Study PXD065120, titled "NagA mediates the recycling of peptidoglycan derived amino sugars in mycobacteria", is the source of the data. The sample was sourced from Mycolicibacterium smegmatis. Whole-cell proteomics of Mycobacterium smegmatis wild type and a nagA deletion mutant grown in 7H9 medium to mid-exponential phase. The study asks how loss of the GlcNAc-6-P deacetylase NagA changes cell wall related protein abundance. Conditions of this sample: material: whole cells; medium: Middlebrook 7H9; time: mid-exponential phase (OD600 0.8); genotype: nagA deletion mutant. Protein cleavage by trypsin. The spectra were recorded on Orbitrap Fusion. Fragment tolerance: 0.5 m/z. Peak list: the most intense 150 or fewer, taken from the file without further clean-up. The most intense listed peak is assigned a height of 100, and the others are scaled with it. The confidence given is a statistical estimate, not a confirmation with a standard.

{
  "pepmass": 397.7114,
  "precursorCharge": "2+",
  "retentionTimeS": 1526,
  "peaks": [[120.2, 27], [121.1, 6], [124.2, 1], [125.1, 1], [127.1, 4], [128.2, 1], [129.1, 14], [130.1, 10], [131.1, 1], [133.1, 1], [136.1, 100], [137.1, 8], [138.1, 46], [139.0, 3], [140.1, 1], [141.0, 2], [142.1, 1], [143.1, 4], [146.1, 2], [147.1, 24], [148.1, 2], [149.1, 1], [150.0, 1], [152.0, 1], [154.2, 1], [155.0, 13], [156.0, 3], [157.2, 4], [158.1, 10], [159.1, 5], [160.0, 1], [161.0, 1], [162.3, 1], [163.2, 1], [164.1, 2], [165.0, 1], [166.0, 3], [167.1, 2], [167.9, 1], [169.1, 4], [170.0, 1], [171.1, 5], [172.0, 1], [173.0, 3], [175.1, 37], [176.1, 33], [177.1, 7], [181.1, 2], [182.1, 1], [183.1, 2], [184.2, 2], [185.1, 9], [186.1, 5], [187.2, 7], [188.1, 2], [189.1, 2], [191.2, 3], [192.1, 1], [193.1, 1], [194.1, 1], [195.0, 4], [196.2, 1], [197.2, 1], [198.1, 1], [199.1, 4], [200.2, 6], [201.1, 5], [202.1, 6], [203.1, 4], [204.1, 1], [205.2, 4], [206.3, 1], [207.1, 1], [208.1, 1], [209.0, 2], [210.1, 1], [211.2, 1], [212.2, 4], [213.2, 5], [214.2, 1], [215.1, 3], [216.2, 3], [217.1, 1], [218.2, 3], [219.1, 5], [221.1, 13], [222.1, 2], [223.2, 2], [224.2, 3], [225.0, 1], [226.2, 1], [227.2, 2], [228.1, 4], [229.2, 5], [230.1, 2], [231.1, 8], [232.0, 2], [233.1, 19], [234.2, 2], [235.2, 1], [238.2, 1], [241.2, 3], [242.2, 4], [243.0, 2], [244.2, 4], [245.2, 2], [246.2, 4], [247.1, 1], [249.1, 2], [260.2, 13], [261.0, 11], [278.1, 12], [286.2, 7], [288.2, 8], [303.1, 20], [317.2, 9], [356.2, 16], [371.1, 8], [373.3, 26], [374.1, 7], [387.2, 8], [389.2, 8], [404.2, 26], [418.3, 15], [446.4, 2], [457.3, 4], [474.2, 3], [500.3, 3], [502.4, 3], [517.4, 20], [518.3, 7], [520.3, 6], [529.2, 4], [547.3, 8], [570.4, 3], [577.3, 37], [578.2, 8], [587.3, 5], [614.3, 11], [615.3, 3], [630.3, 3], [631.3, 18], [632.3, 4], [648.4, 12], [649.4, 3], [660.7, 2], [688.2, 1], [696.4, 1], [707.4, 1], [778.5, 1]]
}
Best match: YNITGAR
Posterior probability: 99%
Not ruled out: none in contention
Modifications: none
Chemical formula: C34H55N11O11
Bond coverage: 6 of 6
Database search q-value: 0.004
From protein: Queuine tRNA-ribosyltransferase (tgt, A0R5U3)
Protein's organism: Mycolicibacterium smegmatis
Measured neutral mass: 793.408 Da
Residues whose order the peaks leave open: none
Peaks accounted for: 175.1 (y(1)) | 404.2 (y(4)) | 373.3 (b(3)-H2O) | 303.1 (y(3)) | 517.4 (y(5)) | 631.3 (y(6)) | 278.1 (b(2)) | 614.3 (y(6)-NH3) | 158.1 (y(1)-NH3) | 387.2 (y(4)-NH3) | 518.3 (y(5) iso1) | 286.2 (y(3)-NH3) | 229.2 (y(2)-NH3) | 246.2 (y(2)) | 228.1 (y(2)-H2O) | 632.3 (y(6) iso1) | 474.2 (b(4)-H2O) | 615.3 (y(6)-NH3 iso1)